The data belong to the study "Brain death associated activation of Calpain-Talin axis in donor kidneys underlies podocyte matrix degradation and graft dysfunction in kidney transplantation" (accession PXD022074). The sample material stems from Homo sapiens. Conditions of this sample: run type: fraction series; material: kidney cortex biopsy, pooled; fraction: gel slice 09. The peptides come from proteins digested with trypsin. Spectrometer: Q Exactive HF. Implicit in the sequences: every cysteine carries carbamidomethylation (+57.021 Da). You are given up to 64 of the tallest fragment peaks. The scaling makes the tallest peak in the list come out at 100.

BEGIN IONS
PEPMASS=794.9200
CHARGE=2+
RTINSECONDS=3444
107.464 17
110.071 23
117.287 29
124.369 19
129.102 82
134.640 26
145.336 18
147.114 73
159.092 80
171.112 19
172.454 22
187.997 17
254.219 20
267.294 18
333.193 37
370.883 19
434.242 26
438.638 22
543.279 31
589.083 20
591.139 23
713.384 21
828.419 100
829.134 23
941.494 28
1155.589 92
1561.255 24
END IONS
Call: GTRLDGLDLVDTWK, probability 0.99
Elemental formula: C70H113N19O23
Taxon: Homo sapiens
Observed mass: 1587.825 Da
Labelled peaks: y1 147.114, y2 333.193, y3 434.242, b5 543.279, b7 713.384, b8 828.419, b9 941.494, b11 1155.589, y1-H2O 129.102, int(GL) 171.112, W immonium 159.092